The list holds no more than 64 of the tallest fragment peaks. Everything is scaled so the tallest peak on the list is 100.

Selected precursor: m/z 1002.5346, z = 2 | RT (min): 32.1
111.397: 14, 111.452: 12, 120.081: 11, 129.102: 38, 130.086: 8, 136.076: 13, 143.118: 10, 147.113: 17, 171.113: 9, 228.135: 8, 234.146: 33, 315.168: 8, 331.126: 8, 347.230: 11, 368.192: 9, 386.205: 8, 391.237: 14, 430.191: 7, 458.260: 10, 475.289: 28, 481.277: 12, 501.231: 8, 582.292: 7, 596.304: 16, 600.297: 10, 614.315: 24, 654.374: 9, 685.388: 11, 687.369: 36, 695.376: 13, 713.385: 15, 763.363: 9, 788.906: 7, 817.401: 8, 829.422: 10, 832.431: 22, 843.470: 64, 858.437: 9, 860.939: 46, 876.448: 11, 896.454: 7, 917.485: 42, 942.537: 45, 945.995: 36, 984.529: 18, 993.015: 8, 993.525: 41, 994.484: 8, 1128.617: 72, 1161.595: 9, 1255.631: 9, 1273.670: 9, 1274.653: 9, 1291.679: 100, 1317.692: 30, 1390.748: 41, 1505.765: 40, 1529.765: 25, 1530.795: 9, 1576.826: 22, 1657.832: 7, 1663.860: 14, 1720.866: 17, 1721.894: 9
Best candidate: LGIGSADVYWVRPDQISK
Chance of being right: 99%
Alternatives: none
Formula: C91H142N24O27 | Precursor error: +3.5 ppm | Bond coverage: 16 of 17 | Source protein: Archaeal Rqc2 homolog aRqcH (rqcH, Q6LYG3) | Location: 561-578 | Organism: Methanococcus maripaludis | Neutral mass: 2003.055 Da | Order not fixed by the main ion series: P13-D14
Identified fragments: 129.102 = y1-18; 130.086 = y1-17; 136.076 = Y immonium; 143.118 = a2; 147.113 = y1; 171.113 = b2; 228.135 = internal GIG; 234.146 = y2; 315.168 = internal GIGS; 331.126 = internal GSAD; 347.230 = y3; 458.260 = y4-17; 475.289 = y4; 481.277 = b6-18; 596.304 = b7-18; 614.315 = b7; 685.388 = a8; 687.369 = y6; 695.376 = b8-18; 713.385 = b8; 788.906 = y13^2; 829.422 = b15^2; 832.431 = y14^2; 843.470 = y7; 858.437 = b9-18; 860.939 = y15^2; 876.448 = b9; 917.485 = y16^2; 942.537 = y8; 945.995 = y17^2; 993.525 = precursor-18^2; 1128.617 = y9; 1161.595 = b11; 1273.670 = y10-18; 1274.653 = y10-17; 1291.679 = y10; 1317.692 = b12; 1390.748 = y11; 1505.765 = y12; 1529.765 = b14; 1576.826 = y13; 1657.832 = b15; 1663.860 = y14; 1720.866 = y15

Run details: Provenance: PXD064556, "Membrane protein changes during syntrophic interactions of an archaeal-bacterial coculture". Species in the dataset: Nitratidesulfovibrio vulgaris str. Hildenborough and Methanococcus maripaludis S2. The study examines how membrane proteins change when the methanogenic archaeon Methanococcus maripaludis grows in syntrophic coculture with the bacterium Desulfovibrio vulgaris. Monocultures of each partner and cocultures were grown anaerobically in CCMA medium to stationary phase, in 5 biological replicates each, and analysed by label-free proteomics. Experimental condition: treatment: monoculture; material: whole cells; medium: CCMA medium, anaerobic, 37 °C; time: stationary phase. Digestion enzyme: trypsin. Instrument: Orbitrap Exploris 480, HCD.